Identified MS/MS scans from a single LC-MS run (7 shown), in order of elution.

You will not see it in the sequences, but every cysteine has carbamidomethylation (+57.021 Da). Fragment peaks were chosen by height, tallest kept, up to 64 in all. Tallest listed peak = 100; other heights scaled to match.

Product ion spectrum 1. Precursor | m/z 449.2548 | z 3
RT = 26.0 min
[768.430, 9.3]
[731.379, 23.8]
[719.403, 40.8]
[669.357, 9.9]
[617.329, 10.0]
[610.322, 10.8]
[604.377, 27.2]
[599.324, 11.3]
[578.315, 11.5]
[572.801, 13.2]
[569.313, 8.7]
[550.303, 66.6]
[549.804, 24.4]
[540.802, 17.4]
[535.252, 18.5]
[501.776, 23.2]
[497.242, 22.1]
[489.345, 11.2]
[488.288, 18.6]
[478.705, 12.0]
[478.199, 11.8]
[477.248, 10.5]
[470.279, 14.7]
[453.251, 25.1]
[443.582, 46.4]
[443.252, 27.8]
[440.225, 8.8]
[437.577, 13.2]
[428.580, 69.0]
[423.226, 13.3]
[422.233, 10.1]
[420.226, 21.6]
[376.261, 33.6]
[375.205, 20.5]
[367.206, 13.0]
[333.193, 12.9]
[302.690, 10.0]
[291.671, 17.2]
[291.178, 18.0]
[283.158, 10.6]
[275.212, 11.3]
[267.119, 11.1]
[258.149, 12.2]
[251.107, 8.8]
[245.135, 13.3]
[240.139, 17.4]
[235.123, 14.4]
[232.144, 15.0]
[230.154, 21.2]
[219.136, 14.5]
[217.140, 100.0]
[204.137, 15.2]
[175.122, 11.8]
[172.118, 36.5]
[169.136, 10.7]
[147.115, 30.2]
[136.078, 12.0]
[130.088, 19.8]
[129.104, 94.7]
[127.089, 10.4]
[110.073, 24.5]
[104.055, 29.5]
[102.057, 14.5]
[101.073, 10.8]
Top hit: QKEQIDDITKK
Conf.: 99%
Elemental formula: C57H100N16O21
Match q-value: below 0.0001
Stretches of unproven order: Q1-I5
Peak assignments:
- a1, 101.07
- immonium E, 102.06
- y1-H2O, 129.10
- y1-NH3, 130.09
- y1, 147.12
- b2-NH3, 240.14
- y2, 275.21
- y5 2+, 302.69
- y3, 376.26
- parent-H2O 3+, 443.25
- parent-NH3 3+, 443.58
- y4, 489.35
- b4-NH3, 497.24
- y5, 604.38
- b5-NH3, 610.32
- y6, 719.40

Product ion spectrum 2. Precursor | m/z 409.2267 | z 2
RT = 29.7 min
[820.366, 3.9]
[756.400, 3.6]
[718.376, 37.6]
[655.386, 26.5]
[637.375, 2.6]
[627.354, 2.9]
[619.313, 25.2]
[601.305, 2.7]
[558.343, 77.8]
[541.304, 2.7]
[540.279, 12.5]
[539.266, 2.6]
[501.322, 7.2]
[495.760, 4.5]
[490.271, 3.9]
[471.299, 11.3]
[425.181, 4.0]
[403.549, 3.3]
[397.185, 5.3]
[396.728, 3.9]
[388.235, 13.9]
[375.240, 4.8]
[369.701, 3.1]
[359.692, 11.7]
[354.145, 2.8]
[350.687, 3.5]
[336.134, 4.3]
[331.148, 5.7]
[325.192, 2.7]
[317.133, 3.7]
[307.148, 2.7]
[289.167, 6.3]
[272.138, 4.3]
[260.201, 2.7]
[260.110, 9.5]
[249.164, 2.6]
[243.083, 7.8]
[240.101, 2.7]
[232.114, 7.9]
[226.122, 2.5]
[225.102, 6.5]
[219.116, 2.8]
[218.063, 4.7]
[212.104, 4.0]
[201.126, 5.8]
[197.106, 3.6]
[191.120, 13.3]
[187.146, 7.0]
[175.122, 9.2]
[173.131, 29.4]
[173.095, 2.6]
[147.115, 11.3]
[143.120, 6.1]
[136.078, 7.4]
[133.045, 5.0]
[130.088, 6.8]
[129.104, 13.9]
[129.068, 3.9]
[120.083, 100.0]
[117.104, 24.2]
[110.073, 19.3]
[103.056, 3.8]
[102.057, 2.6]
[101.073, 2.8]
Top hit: VCGLVNR
Conf.: 99%
Elemental formula: C33H60N12O10S
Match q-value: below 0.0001
Stretches of unproven order: none
Peak assignments:
- immonium C(cam), 133.05
- y1, 175.12
- a2, 232.11
- b2, 260.11
- y2-NH3, 272.14
- y2, 289.17
- b3, 317.13
- internal CGL, 331.15
- y6 2+, 359.69
- y3, 388.24
- y4, 501.32
- y5, 558.34
- y6, 718.38

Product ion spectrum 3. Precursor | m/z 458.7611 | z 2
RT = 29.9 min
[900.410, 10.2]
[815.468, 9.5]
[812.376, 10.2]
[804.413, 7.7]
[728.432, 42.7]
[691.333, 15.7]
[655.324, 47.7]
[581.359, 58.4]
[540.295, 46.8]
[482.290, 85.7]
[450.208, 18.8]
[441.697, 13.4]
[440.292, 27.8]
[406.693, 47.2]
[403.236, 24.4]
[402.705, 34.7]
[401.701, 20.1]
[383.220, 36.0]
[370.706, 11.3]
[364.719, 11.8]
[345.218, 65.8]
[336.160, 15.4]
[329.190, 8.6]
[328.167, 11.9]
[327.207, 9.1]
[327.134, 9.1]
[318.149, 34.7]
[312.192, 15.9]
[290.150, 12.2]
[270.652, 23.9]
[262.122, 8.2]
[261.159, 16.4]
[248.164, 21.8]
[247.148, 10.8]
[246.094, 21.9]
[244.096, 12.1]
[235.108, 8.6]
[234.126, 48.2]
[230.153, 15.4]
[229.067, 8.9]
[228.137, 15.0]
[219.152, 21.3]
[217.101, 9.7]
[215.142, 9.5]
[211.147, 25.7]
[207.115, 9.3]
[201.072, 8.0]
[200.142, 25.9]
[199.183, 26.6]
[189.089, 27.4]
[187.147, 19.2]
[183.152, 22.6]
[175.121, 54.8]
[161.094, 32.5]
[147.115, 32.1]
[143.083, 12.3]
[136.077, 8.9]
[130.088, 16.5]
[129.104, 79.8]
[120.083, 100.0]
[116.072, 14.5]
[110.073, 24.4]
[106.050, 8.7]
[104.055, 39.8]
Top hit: TSFVVAHR
Conf.: 99%
Elemental formula: C41H65N13O11
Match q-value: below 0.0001
Stretches of unproven order: A6-H7
Peak assignments:
- immonium H, 110.07
- immonium F, 120.08
- a2, 161.09
- y1, 175.12
- b2, 189.09
- b3-H2O, 318.15
- b3, 336.16
- y6 2+, 364.72
- y3, 383.22
- y4, 482.29
- y5, 581.36
- y6, 728.43
- y7, 815.47

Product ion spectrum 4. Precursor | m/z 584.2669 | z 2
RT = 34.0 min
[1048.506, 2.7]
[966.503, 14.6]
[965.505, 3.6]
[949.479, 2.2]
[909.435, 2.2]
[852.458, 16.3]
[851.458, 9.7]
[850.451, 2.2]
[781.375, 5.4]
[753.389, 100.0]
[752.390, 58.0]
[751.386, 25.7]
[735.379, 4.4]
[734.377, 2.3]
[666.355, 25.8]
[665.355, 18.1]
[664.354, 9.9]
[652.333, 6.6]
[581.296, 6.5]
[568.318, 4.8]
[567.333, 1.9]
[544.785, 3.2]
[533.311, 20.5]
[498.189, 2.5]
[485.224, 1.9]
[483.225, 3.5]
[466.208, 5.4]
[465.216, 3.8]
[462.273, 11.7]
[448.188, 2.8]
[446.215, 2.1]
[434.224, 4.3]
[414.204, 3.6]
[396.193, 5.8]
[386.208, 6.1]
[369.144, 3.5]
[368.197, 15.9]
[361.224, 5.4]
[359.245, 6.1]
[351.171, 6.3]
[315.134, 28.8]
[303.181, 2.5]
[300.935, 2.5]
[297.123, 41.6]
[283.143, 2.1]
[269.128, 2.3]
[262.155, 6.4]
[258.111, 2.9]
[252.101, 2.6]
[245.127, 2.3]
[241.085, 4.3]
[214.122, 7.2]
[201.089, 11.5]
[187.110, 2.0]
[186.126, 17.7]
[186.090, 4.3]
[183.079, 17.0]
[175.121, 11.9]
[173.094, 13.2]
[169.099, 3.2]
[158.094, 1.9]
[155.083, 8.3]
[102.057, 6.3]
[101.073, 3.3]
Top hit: EEQEAFMQR
Conf.: 90%
Elemental formula: C48H74N14O18S
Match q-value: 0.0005
Stretches of unproven order: none
Peak assignments:
- immonium Q, 101.07
- a1, 102.06
- y1-NH3, 158.09
- y1, 175.12
- b2-H2O, 241.09
- y2, 303.18
- b3-H2O, 369.14
- y3, 434.22
- y7-H2O 2+, 446.22
- b4-H2O, 498.19
- y4, 581.30
- y5, 652.33
- y6, 781.38
- y7, 909.44

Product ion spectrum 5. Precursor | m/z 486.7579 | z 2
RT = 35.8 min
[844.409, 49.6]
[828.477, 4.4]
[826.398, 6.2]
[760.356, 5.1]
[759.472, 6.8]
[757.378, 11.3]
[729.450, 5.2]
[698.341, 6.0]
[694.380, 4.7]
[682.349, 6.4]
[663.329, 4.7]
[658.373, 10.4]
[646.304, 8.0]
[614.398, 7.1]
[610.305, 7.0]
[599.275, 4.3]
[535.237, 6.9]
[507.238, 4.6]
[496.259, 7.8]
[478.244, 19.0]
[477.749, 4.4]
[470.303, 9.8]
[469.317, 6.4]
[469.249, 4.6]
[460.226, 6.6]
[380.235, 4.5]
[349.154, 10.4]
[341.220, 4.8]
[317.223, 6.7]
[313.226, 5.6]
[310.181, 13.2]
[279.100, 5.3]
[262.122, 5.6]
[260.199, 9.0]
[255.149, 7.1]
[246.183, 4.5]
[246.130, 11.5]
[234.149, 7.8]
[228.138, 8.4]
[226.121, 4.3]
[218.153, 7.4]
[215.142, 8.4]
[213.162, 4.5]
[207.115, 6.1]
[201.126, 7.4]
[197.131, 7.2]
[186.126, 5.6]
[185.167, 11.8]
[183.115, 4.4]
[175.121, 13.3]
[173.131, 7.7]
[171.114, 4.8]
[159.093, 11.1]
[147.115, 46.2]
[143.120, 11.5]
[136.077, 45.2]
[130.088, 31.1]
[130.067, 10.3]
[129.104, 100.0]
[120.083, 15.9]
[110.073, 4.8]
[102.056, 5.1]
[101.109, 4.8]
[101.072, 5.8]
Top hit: KSFNWYK
Conf.: 99%
Elemental formula: C48H65N11O11
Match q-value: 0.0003
Stretches of unproven order: none
Peak assignments:
- a1, 101.11
- immonium F, 120.08
- y1-H2O, 129.10
- y1-NH3, 130.09
- immonium Y, 136.08
- y1, 147.12
- immonium W, 159.09
- internal FN, 262.12
- y2, 310.18
- internal SFN, 349.15
- b4-NH3, 460.23
- parent-H2O 2+, 477.75
- parent-NH3 2+, 478.24
- y3, 496.26
- internal SFNW, 535.24
- y4, 610.31
- b5-NH3, 646.30
- b5, 663.33
- y5, 757.38
- b6, 826.40
- y6, 844.41

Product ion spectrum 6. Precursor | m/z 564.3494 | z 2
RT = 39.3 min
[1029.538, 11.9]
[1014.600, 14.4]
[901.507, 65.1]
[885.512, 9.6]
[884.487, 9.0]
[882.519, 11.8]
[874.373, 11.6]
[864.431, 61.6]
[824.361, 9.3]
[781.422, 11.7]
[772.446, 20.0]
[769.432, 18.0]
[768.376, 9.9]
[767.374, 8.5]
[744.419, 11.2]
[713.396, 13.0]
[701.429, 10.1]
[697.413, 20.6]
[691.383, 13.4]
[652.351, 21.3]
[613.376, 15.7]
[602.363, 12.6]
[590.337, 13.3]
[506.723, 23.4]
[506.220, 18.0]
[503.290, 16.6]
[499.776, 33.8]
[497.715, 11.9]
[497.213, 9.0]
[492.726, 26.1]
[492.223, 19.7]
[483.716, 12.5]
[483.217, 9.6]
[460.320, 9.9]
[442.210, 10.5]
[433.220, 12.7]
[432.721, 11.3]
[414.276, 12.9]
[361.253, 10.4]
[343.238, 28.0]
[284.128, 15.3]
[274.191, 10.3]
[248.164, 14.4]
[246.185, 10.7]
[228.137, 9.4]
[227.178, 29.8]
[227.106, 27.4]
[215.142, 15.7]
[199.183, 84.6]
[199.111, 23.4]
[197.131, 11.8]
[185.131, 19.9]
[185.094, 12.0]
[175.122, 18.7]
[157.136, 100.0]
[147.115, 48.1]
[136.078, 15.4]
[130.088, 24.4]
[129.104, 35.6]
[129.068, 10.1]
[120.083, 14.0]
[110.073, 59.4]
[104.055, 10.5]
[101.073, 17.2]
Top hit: ILNNNVVITK
Conf.: 99%
Elemental formula: C50H90N14O15
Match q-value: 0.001
Stretches of unproven order: N3-V6
Peak assignments:
- y1-H2O, 129.10
- y1-NH3, 130.09
- y1, 147.12
- a2, 199.18
- b2, 227.18
- y2, 248.16
- y3-H2O, 343.24
- y3, 361.25
- internal NNNV, 442.21
- y4, 460.32
- y8-NH3, 884.49
- y9, 1014.60
Probable second peptide in the scan: TRLEIMQQTSVTQR, 3+, precursor 564.31. Ions: y1 175.12, y5 590.34, b5 613.38, y6 691.38, b6 744.42

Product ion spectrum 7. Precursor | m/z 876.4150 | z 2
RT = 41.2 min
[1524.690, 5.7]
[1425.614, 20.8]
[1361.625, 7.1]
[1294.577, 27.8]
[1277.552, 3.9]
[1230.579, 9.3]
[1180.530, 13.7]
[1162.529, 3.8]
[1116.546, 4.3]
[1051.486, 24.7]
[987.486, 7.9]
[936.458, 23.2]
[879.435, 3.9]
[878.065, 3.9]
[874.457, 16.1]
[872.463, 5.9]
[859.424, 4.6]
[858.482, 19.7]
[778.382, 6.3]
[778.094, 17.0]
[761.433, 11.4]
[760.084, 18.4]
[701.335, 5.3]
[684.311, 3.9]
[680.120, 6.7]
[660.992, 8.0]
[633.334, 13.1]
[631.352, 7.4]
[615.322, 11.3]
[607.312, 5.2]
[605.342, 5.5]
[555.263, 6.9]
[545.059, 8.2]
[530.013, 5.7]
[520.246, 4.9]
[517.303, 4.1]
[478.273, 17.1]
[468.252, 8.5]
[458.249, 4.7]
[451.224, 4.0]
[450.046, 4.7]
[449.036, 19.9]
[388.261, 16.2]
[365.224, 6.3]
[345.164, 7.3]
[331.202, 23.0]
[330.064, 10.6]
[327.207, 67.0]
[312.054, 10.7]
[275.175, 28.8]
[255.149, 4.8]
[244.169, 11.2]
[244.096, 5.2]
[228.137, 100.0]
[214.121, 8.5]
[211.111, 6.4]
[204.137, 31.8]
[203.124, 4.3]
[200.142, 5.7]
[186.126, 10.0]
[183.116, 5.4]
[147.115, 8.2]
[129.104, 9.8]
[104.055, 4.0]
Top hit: INVMNEDGTM[Oxidation]NELAGK
Conf.: 99%
Elemental formula: C70H118N20O28S2
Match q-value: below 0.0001
Stretches of unproven order: I1-N2
Peak assignments:
- immonium M, 104.06
- y1-H2O, 129.10
- y1, 147.12
- y2-H2O, 186.13
- a2, 200.14
- y2, 204.14
- b2-NH3, 211.11
- internal NV, 214.12
- b2, 228.14
- internal NE, 244.10
- y3, 275.18
- b3, 327.21
- internal NVM, 345.16
- y4, 388.26
- b4, 458.25
- y5, 517.30
- b5-NH3, 555.26
- y6, 631.35
- b6-NH3, 684.31
- b6, 701.34
- y7, 778.38
- y9-CH4SO, 872.46
- y8, 879.44
- y9, 936.46
- y10-CH4SO, 987.49
- y10, 1051.49
- y11-H2O, 1162.53
- y11, 1180.53
- y12-CH4SO, 1230.58
- y12-NH3, 1277.55
- y12, 1294.58
- y13-CH4SO, 1361.63
- y13, 1425.61
- y14, 1524.69

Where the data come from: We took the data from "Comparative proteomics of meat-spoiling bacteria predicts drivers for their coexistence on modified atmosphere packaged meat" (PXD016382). Proteins were cut into peptides with trypsin. Peptides were fragmented with HCD and the spectra were recorded on Q Exactive HF-X.